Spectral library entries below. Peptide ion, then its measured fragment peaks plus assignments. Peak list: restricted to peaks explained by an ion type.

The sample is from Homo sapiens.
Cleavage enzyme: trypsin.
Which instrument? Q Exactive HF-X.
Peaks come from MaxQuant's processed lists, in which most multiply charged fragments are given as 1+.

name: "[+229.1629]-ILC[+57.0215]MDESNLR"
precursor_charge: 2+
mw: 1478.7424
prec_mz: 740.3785
peakList:
- [102.055, 0.048, "imm(E)"]
- [104.053, 0.037, "imm(M)"]
- [112.087, 0.038, "imm(R-NH3)"]
- [133.043, 0.031, "imm(C(cam))"]
- [158.093, 0.067, "y1-NH3"]
- [175.119, 0.305, "y1"]
- [230.171, 1.000, "whole tag"]
- [271.177, 0.051, "y2-NH3"]
- [288.204, 0.046, "y2"]
- [315.260, 0.208, "a1"]
- [385.220, 0.044, "y3-NH3"]
- [407.106, 0.039, "internal C[+57.0215]MD"]
- [456.339, 0.109, "b2"]
- [489.279, 0.129, "y4"]
- [588.376, 0.027, "a3"]
- [600.311, 0.023, "y5-H2O"]
- [616.370, 0.107, "b3"]
- [618.322, 0.237, "y5"]
- [733.344, 0.051, "y6"]
- [747.413, 0.036, "b4"]
- [862.439, 0.146, "b5"]
- [864.389, 0.026, "y7"]
- [963.481, 0.023, "a6"]
- [991.482, 0.057, "b6"]
- [1024.420, 0.070, "y8"]
- [1078.513, 0.033, "b7"]
- [1137.505, 0.123, "y9"]
- [1192.553, 0.037, "b8"]
- [1479.750, 0.352, "precursor"]
Chance of being right: 99%

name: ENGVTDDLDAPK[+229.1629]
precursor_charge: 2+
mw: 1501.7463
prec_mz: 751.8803
peakList:
- [102.055, 0.036, "a1"]
- [157.098, 0.032, "internal GV"]
- [172.072, 0.030, "internal NG"]
- [199.072, 0.041, "internal TD-H2O"]
- [201.124, 0.052, "internal VT"]
- [216.099, 0.018, "a2"]
- [217.083, 0.046, "internal TD"]
- [226.083, 0.251, "b2-H2O"]
- [227.067, 0.019, "b2-NH3"]
- [229.119, 0.022, "internal DL"]
- [230.171, 0.288, "whole tag"]
- [240.135, 0.015, "internal GVT-H2O"]
- [244.094, 0.074, "b2"]
- [258.146, 0.037, "internal GVT"]
- [271.141, 0.031, "internal NGV"]
- [283.105, 0.247, "b3-H2O"]
- [301.115, 0.249, "b3"]
- [332.110, 0.134, "internal TDD"]
- [344.146, 0.026, "internal DDL"]
- [372.189, 0.050, "a4"]
- [376.277, 0.274, "y1"]
- [382.173, 0.053, "b4-H2O"]
- [383.157, 0.019, "b4-NH3"]
- [400.184, 0.015, "b4"]
- [473.330, 1.000, "y2"]
- [483.221, 0.038, "b5-H2O"]
- [526.357, 0.031, "y3-H2O"]
- [544.367, 0.512, "y3"]
- [641.385, 0.016, "y4-H2O"]
- [659.394, 0.228, "y4"]
- [772.479, 0.099, "y5"]
- [887.507, 0.075, "y6"]
- [1002.533, 0.060, "y7"]
- [1085.572, 0.015, "y8-H2O"]
- [1103.582, 0.127, "y8"]
Chance of being right: 99%